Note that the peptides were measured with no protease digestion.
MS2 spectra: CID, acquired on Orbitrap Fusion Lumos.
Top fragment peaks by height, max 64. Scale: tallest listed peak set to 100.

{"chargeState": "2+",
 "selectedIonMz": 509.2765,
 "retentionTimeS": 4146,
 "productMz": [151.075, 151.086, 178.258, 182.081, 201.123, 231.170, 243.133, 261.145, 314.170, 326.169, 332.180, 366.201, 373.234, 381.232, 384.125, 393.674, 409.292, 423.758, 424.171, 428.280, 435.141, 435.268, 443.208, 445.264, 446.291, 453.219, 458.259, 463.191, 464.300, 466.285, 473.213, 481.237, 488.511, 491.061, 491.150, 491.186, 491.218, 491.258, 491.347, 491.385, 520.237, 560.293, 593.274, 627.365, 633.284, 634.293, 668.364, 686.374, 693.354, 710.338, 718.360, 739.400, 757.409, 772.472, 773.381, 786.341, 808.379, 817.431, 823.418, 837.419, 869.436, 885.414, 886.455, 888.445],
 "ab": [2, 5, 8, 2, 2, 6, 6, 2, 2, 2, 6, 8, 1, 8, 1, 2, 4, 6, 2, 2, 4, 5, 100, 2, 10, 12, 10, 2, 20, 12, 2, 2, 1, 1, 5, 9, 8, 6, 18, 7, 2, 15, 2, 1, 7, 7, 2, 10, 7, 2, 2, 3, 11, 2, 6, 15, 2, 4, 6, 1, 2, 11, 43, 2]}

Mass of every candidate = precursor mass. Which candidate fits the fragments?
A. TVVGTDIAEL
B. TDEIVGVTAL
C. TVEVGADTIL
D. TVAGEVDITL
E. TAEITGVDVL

It's A: TVVGTDIAEL. Matching b and y ions: 11 for A, 1 for B, 4 for C, 3 for D and 3 for E.

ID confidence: almost certain
Ions assigned:
b_9 886.455
y_5 560.293
b_8 757.409
b_7 686.374
b_5 458.259
y_3 332.180
y_2-H2O 243.133
y_8 817.431
b_8-H2O 739.400
b_2 201.123
y_2 261.145
y_7 718.360
b_7-H2O 668.364
y_4 445.264
y_3-H2O 314.170